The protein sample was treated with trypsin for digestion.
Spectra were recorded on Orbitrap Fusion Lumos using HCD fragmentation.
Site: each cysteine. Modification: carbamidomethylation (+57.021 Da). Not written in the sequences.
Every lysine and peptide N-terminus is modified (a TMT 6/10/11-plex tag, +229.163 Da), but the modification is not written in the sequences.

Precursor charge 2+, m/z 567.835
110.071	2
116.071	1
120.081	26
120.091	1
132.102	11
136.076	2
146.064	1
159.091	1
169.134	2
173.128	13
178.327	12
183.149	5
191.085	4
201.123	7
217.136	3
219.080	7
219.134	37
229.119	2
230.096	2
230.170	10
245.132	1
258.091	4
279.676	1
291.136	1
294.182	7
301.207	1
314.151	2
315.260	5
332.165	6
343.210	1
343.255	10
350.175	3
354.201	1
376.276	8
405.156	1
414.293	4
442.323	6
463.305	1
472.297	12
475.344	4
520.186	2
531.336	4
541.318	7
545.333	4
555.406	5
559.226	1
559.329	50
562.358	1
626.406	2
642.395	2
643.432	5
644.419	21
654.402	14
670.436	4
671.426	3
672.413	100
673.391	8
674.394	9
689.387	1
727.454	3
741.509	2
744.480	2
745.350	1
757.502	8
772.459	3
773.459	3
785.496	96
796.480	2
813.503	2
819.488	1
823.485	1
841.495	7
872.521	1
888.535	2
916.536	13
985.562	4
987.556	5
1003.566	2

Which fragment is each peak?
132.102: y1
219.134: y2
350.175: y3
343.255: b1
472.297: b2
559.329: b3
672.413: b4
785.496: b5
916.536: b6
1003.566: b7
201.123: y2-H2O
332.165: y3-H2O
541.318: b3-H2O
654.402: b4-H2O
985.562: b7-H2O
315.260: a1
531.336: a3
644.419: a4
757.502: a5
191.085: internal MS-CO
217.136: internal LM-CO
219.080: internal MS
245.132: internal LM
230.170: cleaved tag

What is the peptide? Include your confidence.
- IESILMSL (prob. 99%)

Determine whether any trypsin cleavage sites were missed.
Zero missed sites.